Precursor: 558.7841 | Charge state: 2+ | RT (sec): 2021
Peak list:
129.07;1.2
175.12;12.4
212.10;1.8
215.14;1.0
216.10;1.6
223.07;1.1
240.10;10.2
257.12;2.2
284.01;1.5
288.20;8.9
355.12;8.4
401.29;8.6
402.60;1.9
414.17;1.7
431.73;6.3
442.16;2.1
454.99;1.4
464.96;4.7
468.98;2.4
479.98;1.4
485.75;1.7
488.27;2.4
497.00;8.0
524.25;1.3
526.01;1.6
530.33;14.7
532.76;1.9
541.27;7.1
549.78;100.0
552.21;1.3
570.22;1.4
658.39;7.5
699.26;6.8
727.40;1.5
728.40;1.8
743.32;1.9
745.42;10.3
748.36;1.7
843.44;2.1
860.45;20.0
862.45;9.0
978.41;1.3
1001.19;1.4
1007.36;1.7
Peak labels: 175.12 = y(1); 288.20 = y(2); 401.29 = y(3); 530.33 = y(4); 658.39 = y(5); 745.42 = y(6); 860.45 = y(7); 257.12 = b(2); 485.75 = y(8)-H2O++; 240.10 = b(2)-NH3; 355.12 = b(3)-NH3; 442.16 = b(4)-NH3; 570.22 = b(5)-NH3; 699.26 = b(6)-NH3; 549.78 = prec-H2O++; 216.10 = internal SQ
Likeliest peptide: QQDSQELLR (99%)
Precursor mass error: -3.1 ppm
Share of listed intensity explained: 75%
Bond coverage: 7 of 8
Protein match: Ubiquitin carboxyl-terminal hydrolase 16 (USP16, Q9Y5T5)
Position in protein: 297-305

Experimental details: The sample was sourced from Homo sapiens. Note that fragmentation was by HCD.